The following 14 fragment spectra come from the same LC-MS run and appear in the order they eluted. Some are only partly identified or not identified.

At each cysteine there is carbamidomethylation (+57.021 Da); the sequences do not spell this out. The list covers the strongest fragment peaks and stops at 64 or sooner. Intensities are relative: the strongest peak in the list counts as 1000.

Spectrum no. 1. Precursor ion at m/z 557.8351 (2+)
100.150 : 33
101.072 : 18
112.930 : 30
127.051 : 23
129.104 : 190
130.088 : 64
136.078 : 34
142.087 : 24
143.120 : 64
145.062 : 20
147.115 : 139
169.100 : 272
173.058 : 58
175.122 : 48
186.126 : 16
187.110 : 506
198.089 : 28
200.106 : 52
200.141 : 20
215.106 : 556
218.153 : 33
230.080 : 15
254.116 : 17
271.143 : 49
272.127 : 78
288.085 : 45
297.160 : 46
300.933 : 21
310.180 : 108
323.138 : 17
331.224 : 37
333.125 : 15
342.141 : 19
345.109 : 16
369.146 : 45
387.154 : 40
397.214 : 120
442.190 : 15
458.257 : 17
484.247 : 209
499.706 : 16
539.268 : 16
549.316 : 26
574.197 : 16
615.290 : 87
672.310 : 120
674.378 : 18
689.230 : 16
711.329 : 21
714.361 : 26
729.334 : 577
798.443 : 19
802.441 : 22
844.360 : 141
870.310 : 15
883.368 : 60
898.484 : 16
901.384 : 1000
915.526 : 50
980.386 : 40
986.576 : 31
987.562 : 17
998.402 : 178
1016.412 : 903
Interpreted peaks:
147.115	y_1
218.153	y_2
674.378	y_6
802.441	y_7
915.526	y_8
986.576	y_9
200.141	b_2
798.443	b_7
129.104	y_1-H2O
130.088	y_1-NH3
549.316	parent-NH3++
101.072	imm. Q
Plausible peptides:
1. KAIQEVEVAK	90%
Modified residues: none
Chemical formula: C49H87N13O16
Share of listed intensity explained: 10%
Bond coverage: 7 of 9
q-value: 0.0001
Organism: Carnobacterium maltaromaticum
Neutral mass: 1113.656 Da
Order taken from the database: E5-E7
Looks chimeric with: VDGDGGMSSYK/2 at m/z 558.24, with b_2 215.106, b_3 272.127, y_2 310.180, b_4 387.154, y_3 397.214, y_4 484.247, y_5 615.290, y_6 672.310, y_7 729.334, y_8 844.360, y_9 901.384, y_10 1016.412

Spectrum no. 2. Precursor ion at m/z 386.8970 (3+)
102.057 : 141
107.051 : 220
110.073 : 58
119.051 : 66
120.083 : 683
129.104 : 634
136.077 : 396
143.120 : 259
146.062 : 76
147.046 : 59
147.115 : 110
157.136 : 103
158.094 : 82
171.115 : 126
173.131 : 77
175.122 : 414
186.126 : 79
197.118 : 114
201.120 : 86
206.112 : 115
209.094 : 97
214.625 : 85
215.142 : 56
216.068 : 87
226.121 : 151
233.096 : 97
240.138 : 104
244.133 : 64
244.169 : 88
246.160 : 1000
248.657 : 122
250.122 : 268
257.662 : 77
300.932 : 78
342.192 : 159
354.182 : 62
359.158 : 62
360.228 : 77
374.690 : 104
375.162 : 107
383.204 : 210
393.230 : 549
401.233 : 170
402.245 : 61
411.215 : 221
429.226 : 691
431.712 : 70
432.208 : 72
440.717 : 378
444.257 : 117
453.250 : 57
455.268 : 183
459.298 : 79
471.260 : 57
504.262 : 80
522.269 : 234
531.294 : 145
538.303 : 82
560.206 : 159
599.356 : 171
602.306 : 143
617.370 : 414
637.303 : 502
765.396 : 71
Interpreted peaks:
147.115	y_1
360.228	y_3
459.298	y_4
617.370	y_6
342.192	b_3
429.226	b_4
129.104	y_1-H2O
599.356	y_6-H2O
411.215	b_4-H2O
206.112	b_4-H2O++
401.233	a_4
Plausible peptides:
1. RGQSIGTVNVK	99%
Modified residues: none
Chemical formula: C48H87N17O16
Share of listed intensity explained: 24%
Bond coverage: 6 of 10
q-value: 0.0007
Organism: Carnobacterium maltaromaticum
Neutral mass: 1157.669 Da
Order taken from the database: R1-Q3, G6-T7, N9-V10
Looks chimeric with: NYDKDEFAR/3 at m/z 386.52, with y_1 175.122, y_2 246.160, y_3 393.230, y_4 522.269, y_5 637.303, y_6 765.396

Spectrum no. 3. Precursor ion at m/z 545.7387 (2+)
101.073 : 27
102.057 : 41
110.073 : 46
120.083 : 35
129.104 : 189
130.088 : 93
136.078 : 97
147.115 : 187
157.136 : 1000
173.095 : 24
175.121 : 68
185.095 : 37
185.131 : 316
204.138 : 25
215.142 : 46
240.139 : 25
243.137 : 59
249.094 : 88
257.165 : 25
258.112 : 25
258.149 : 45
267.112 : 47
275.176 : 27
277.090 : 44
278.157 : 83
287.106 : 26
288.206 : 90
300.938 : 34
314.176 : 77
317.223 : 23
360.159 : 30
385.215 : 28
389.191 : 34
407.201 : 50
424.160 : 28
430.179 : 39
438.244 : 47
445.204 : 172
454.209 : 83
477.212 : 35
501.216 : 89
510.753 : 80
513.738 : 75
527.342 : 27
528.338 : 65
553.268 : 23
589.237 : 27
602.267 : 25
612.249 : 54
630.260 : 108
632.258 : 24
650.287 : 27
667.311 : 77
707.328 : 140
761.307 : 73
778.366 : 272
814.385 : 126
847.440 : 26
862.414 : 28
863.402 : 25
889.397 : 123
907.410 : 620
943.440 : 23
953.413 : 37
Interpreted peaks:
147.115	y_1
275.176	y_2
438.244	y_3
553.268	y_4
667.311	y_5
814.385	y_6
277.090	b_2
424.160	b_3
129.104	y_1-H2O
130.088	y_1-NH3
257.165	y_2-H2O
258.149	y_2-NH3
650.287	y_5-NH3
360.159	b_3-CH4SO
589.237	b_5-CH4SO
249.094	a_2
513.738	parent-CH4SO++
101.073	imm. Q
102.057	imm. E
120.083	imm. F
136.078	imm. Y
Plausible peptides:
1. M(ox)EFNDYQK	99%
Modified residues: oxidation on M1
Chemical formula: C47H67N11O17S
Share of listed intensity explained: 24%
Bond coverage: 6 of 7
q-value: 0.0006
Organism: Carnobacterium maltaromaticum
Neutral mass: 1089.463 Da
Order taken from the database: M1-E2
Looks chimeric with: AIEAYHEMK/2 at m/z 546.27, with b_2 185.131, y_2 278.157, b_3 314.176, b_4 385.215, y_3 407.201, y_5 707.328, y_6 778.366, y_7 907.410

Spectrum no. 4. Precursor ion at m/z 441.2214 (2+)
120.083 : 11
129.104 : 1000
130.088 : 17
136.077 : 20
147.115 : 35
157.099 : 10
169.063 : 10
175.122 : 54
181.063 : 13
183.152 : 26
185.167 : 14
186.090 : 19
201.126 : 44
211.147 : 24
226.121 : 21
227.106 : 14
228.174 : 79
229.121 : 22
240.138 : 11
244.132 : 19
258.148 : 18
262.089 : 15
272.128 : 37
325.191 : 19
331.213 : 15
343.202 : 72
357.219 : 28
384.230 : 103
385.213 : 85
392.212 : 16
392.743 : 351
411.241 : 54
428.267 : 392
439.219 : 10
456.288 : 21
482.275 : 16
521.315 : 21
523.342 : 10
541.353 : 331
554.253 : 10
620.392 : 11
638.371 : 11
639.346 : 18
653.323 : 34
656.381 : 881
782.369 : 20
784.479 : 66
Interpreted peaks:
147.115	y_1
554.253	y_4
653.323	y_5
782.369	y_6
229.121	b_2
129.104	y_1-H2O
130.088	y_1-NH3
258.148	y_2-H2O
201.126	a_2
136.077	imm. Y
Plausible peptides:
1. VEVDYEK	90%
Modified residues: none
Chemical formula: C39H60N8O15
Share of listed intensity explained: 30%
Bond coverage: 4 of 6
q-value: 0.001
Organism: Carnobacterium maltaromaticum
Neutral mass: 880.428 Da
Order taken from the database: D4-E6

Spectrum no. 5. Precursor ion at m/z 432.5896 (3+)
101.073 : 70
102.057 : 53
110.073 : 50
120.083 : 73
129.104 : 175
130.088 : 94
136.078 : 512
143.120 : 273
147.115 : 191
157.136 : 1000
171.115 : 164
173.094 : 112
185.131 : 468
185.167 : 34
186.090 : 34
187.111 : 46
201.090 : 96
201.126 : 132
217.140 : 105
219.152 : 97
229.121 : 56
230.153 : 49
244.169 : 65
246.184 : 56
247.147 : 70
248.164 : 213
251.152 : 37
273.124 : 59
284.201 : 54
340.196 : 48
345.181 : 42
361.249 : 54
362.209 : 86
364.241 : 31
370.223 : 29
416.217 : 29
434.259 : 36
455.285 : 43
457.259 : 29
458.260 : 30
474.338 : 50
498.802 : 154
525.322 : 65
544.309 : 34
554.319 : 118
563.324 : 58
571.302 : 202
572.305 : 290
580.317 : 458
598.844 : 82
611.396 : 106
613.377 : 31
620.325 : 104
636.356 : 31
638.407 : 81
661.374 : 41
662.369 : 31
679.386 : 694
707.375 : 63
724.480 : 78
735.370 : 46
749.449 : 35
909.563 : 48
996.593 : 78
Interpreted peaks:
147.115	y_1
248.164	y_2
361.249	y_3
474.338	y_4
611.396	y_5
724.480	y_6
909.563	y_8
455.285	y_8++
996.593	y_9
498.802	y_9++
563.324	y_10++
598.844	y_11++
171.115	b_2
129.104	y_1-H2O
130.088	y_1-NH3
230.153	y_2-H2O
554.319	y_10-H2O++
143.120	a_2
273.124	internal SGQ
364.241	internal LHL
101.073	imm. Q
102.057	imm. E
110.073	imm. H
Plausible peptides:
1. VAESGQLHLITK	99%
Modified residues: none
Chemical formula: C57H98N16O18
Share of listed intensity explained: 29%
Bond coverage: 10 of 11
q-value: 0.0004
Organism: Carnobacterium maltaromaticum
Neutral mass: 1294.747 Da
Order taken from the database: G5-Q6

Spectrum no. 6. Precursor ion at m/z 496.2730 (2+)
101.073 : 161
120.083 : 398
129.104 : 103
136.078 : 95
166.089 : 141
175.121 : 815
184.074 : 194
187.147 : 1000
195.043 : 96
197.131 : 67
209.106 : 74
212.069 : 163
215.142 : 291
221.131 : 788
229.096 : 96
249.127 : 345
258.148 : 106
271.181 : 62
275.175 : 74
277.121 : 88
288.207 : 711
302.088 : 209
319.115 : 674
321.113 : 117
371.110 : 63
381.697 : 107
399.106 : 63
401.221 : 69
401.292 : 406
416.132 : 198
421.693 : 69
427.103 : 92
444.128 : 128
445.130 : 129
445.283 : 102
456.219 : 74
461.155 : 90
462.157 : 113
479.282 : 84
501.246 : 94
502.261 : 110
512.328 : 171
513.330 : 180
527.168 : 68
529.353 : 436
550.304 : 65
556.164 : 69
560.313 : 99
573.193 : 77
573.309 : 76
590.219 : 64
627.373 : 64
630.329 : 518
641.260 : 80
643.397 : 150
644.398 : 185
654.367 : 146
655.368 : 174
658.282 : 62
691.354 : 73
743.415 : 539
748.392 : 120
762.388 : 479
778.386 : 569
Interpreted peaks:
175.121	y_1
401.221	y_3
573.309	y_5
630.329	y_6
743.415	y_7
249.127	b_2
221.131	a_2
120.083	imm. F
Plausible peptides:
1. TFLGATPER	99%
Modified residues: none
Chemical formula: C44H70N12O14
Share of listed intensity explained: 27%
Bond coverage: 5 of 8
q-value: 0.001
Organism: Carnobacterium maltaromaticum
Neutral mass: 990.531 Da
Order taken from the database: T1-F2, A5-T6, P7-E8
Looks chimeric with: TLSMDGIQK/2 at m/z 496.77, with b_2 215.142, y_2 275.175, y_4 445.283, y_5 560.313, y_6 691.354, y_7 778.386

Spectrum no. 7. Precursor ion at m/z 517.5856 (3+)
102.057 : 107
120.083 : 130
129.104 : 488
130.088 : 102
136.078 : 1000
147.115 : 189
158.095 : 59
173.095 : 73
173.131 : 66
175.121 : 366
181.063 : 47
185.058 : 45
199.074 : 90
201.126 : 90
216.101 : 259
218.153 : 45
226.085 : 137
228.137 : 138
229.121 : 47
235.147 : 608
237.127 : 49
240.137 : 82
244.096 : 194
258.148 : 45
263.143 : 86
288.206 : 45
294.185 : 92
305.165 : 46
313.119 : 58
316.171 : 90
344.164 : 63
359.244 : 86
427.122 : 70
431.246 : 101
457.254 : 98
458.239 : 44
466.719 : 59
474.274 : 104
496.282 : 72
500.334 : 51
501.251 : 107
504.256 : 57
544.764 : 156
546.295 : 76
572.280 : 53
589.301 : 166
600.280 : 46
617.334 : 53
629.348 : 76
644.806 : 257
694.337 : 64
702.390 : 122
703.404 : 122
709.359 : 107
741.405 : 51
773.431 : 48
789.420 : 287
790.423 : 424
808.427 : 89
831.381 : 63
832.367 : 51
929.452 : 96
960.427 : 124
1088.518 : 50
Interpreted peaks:
147.115	y_1
294.185	y_2
457.254	y_3
572.280	y_4
831.381	y_6
960.427	y_7
1088.518	y_8
544.764	y_8++
644.806	y_10++
694.337	y_11++
263.143	b_2
129.104	y_1-H2O
130.088	y_1-NH3
600.280	y_9-H2O++
316.171	b_3-H2O
235.147	a_2
102.057	imm. E
120.083	imm. F
136.078	imm. Y
Plausible peptides:
1. YVAEKEQMDYFK	99%
Modified residues: none
Chemical formula: C71H103N15O22S
Share of listed intensity explained: 45%
Bond coverage: 9 of 11
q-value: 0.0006
Organism: Carnobacterium maltaromaticum
Neutral mass: 1549.735 Da
Order taken from the database: A3-E4, Q7-M8
Looks chimeric with: NESLDDALR/2 at m/z 516.76, with y_1 175.121, b_2 244.096, y_2 288.206, y_3 359.244, y_4 474.274, y_5 589.301, y_6 702.390, y_7 789.420

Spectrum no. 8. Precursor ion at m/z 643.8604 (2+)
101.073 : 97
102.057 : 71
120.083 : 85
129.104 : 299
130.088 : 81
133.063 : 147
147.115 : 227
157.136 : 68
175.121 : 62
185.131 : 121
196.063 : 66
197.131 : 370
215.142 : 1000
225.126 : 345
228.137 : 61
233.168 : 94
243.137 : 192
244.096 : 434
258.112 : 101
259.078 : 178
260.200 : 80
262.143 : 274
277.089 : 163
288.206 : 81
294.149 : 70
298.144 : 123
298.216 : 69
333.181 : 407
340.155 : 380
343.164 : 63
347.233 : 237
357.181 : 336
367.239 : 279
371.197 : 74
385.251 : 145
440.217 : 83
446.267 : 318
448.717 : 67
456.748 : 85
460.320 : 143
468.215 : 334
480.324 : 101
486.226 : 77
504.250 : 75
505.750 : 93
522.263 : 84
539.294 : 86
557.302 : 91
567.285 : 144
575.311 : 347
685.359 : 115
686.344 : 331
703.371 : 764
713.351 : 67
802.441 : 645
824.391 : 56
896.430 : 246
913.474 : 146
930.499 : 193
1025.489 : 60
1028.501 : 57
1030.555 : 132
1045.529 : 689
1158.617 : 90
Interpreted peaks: no assignments
Plausible peptides: no confident match
Neutral mass: 1285.706 Da

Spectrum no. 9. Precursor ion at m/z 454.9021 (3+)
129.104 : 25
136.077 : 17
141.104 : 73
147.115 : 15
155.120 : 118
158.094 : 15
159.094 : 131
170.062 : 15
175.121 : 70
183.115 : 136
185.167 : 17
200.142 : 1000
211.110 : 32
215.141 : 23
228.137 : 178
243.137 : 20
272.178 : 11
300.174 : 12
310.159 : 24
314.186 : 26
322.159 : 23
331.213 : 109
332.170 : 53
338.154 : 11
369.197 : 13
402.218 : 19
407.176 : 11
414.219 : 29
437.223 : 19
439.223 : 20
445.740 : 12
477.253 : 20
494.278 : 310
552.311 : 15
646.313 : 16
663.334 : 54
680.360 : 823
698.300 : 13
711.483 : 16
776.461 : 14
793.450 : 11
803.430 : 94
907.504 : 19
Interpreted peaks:
147.115	y_1
439.223	y_3
552.311	y_4
698.300	b_6
129.104	y_1-H2O
211.110	y_3-H2O++
445.740	y_7-H2O++
136.077	imm. Y
Plausible peptides:
1. M(ox)HGLENLLYEK	90%
Modified residues: oxidation on M1
Chemical formula: C60H95N15O19S
Share of listed intensity explained: 4%
Bond coverage: 4 of 10
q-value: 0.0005
Organism: Carnobacterium maltaromaticum
Neutral mass: 1361.684 Da
Order taken from the database: M1-N6, Y9-E10

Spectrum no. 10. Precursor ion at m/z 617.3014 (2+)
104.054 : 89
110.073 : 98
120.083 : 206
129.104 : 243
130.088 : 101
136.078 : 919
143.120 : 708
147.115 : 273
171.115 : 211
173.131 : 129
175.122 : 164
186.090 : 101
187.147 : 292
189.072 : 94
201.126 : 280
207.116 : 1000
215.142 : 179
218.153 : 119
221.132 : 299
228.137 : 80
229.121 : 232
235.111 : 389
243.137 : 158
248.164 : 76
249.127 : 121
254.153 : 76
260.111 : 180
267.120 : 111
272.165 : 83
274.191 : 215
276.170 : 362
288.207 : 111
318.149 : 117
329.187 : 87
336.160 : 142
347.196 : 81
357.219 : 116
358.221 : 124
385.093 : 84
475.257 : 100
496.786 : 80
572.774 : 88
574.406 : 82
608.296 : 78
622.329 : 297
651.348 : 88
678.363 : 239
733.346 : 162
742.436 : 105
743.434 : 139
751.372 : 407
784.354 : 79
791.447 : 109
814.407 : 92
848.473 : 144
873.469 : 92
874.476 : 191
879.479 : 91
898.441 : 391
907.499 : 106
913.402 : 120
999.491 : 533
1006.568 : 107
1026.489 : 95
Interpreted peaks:
147.115	y_1
218.153	y_2
347.196	y_3
475.257	y_4
622.329	y_5
751.372	y_6
898.441	y_7
999.491	y_8
235.111	b_2
336.160	b_3
129.104	y_1-H2O
130.088	y_1-NH3
201.126	y_2-NH3
329.187	y_3-H2O
572.774	y_9-H2O++
318.149	b_3-H2O
207.116	a_2
608.296	parent-H2O++
221.132	internal TF-CO
249.127	internal TF
120.083	imm. F
136.078	imm. Y
Plausible peptides:
1. AYTFEFQEAK	99%
Modified residues: none
Chemical formula: C58H80N12O18
Share of listed intensity explained: 50%
Bond coverage: 8 of 9
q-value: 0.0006
Organism: Carnobacterium maltaromaticum
Neutral mass: 1232.588 Da
Order taken from the database: A1-Y2
Looks chimeric with: GITINTSHIEYETDTR/3 at m/z 617.31, with b_2 171.115, y_1 175.122, b_3 272.165, y_2 276.170, y_6 784.354, y_7 913.402, y_8 1026.489

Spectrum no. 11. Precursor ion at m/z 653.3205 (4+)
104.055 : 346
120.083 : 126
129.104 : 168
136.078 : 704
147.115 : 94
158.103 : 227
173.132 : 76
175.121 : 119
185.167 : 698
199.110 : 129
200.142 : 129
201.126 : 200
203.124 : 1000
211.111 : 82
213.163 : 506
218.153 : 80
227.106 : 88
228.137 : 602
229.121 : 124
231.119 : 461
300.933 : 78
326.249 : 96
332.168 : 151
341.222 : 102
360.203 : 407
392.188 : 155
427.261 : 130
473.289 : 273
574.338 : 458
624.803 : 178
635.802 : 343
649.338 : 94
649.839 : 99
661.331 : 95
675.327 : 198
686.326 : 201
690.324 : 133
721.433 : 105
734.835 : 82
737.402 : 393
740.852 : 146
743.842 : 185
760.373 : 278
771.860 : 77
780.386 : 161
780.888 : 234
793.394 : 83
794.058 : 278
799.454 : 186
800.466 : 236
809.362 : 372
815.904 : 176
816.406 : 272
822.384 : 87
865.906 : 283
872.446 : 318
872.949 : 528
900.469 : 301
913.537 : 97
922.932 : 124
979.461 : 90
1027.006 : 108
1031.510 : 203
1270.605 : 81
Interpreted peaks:
175.121	y_1
360.203	y_3
473.289	y_4
574.338	y_5
737.402	y_6
900.469	y_7
1031.510	y_8
1027.006	y_18++
760.373	y_20+++
794.058	y_21+++
231.119	b_2
332.168	b_3
203.124	a_2
104.055	imm. M
136.078	imm. Y
Plausible peptides:
1. MVTPEGEVKGEHDGLMYYTIGQR	90%
Modified residues: none
Chemical formula: C113H176N30O37S2
Share of listed intensity explained: 37%
Bond coverage: 10 of 22
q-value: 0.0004
Organism: Carnobacterium maltaromaticum
Neutral mass: 2609.253 Da
Order taken from the database: M1-V2, P4-E5, G6-L15, G21-Q22

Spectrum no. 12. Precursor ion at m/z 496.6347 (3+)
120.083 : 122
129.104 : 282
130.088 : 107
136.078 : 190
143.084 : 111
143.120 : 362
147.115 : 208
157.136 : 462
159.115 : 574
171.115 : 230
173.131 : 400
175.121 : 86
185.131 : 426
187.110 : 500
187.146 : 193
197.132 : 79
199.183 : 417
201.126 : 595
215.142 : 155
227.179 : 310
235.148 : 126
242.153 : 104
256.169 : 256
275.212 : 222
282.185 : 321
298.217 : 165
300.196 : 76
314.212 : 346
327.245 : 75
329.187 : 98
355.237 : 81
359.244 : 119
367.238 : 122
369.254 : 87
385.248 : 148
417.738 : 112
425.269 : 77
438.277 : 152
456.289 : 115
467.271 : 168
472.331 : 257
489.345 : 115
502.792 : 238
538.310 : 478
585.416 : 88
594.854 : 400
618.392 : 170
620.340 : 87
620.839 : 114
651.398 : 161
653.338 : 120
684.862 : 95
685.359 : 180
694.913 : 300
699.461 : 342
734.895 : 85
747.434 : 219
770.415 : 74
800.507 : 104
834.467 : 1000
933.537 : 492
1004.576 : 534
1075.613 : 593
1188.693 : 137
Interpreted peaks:
147.115	y_1
275.212	y_2
489.345	y_4
618.392	y_5
747.434	y_6
834.467	y_7
417.738	y_7++
933.537	y_8
467.271	y_8++
1004.576	y_9
502.792	y_9++
1075.613	y_10
538.310	y_10++
1188.693	y_11
594.854	y_11++
651.398	y_12++
694.913	y_13++
187.110	b_2
300.196	b_3
129.104	y_1-H2O
130.088	y_1-NH3
282.185	b_3-H2O
159.115	a_2
143.084	internal AA
143.120	internal AV-CO
157.136	internal LA-CO
171.115	internal AV
173.131	internal SL-CO
185.131	internal LA
187.146	internal TI-CO
197.132	internal TI-H2O
199.183	internal LL-CO
201.126	internal SL
215.142	internal TI
227.179	internal LL
242.153	internal AAV
256.169	internal LAA
298.217	internal LLA
314.212	internal SLL
329.187	internal AAVS
355.237	internal LAAV
369.254	internal LLAA
385.248	internal SLLA
Plausible peptides:
1. VSLLAAVSEETIKK	99%
Modified residues: none
Chemical formula: C66H118N16O22
Share of listed intensity explained: 82%
Bond coverage: 12 of 13
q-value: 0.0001
Organism: Carnobacterium maltaromaticum
Neutral mass: 1486.882 Da
Order taken from the database: T11-I12

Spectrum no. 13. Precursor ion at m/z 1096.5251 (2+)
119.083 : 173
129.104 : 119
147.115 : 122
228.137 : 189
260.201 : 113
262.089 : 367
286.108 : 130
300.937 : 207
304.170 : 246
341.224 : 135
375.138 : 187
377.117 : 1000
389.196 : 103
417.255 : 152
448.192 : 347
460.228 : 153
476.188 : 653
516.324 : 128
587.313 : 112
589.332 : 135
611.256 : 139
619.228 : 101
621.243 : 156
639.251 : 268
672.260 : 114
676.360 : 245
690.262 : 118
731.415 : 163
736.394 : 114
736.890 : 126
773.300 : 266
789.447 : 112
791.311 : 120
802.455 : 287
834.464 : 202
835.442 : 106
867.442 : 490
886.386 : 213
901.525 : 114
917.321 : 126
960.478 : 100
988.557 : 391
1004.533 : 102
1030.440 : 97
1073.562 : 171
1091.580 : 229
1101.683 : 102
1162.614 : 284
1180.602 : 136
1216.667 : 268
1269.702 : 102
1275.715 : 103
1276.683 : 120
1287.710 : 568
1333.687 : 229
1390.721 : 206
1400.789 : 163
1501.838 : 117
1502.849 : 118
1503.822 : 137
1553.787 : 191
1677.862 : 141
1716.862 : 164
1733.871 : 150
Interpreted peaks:
589.332	y_5
676.360	y_6
789.447	y_7
1004.533	y_9
1091.580	y_10
1162.614	y_11
1390.721	y_13
1553.787	y_14
1716.862	y_15
262.089	b_2
377.117	b_3
476.188	b_4
639.251	b_5
1030.440	b_8
1073.562	y_10-H2O
621.243	b_5-H2O
448.192	a_4
611.256	a_5
375.138	internal CDV
Plausible peptides:
1. TCDVYYDIASSQLSKEELA	99%
Modified residues: only the fixed ones
Chemical formula: C94H146N22O36S
Share of listed intensity explained: 40%
Bond coverage: 11 of 18
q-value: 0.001
Organism: Carnobacterium maltaromaticum
Neutral mass: 2191.036 Da
Order taken from the database: T1-C2, D7-I8, S11-Q12, K15-A19

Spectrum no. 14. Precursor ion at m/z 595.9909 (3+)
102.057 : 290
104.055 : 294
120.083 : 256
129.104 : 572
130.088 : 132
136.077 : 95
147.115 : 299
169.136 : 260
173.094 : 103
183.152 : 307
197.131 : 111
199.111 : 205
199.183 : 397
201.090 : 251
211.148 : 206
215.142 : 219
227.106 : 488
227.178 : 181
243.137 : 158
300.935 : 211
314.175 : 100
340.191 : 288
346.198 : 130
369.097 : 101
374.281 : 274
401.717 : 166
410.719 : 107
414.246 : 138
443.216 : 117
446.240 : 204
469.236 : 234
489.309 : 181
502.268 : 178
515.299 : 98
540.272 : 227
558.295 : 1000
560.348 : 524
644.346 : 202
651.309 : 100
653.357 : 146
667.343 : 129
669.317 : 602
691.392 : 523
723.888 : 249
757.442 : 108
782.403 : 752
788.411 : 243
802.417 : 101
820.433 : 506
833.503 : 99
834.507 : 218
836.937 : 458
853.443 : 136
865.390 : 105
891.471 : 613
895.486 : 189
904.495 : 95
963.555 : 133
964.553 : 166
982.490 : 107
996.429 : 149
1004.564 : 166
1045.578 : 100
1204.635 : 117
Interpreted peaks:
147.115	y_1
374.281	y_3
489.309	y_4
560.348	y_5
691.392	y_6
346.198	y_6++
820.433	y_7
410.719	y_7++
891.471	y_8
446.240	y_8++
1004.564	y_9
1204.635	y_11
667.343	y_12++
723.888	y_13++
788.411	y_14++
836.937	y_15++
211.148	b_2
340.191	b_3
653.357	b_6
782.403	b_7
895.486	b_8
129.104	y_1-H2O
130.088	y_1-NH3
802.417	y_7-H2O
401.717	y_7-H2O++
558.295	y_10-H2O++
183.152	a_2
173.094	internal EA-CO
199.111	internal PE-CO
201.090	internal EA
215.142	internal EI-CO
227.106	internal PE
243.137	internal EI
314.175	internal IEA
443.216	internal EIEA
469.236	internal PEIE
540.272	internal PEIEA
669.317	internal PEIEAE
102.057	imm. E
104.055	imm. M
Plausible peptides:
1. IPEIEAEIAEMADKVK	99%
Modified residues: none
Chemical formula: C78H132N18O27S
Share of listed intensity explained: 76%
Bond coverage: 14 of 15
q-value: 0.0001
Organism: Carnobacterium maltaromaticum
Neutral mass: 1784.951 Da
Order taken from the database: K14-V15

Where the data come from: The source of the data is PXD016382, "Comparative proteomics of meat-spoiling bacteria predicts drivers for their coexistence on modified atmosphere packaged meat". Sample conditions: material: bacterial cells; medium: meat simulation medium; time: exponential growth phase. Proteins were digested with trypsin. Spectra were acquired by HCD fragmentation; the instrument was Q Exactive HF-X.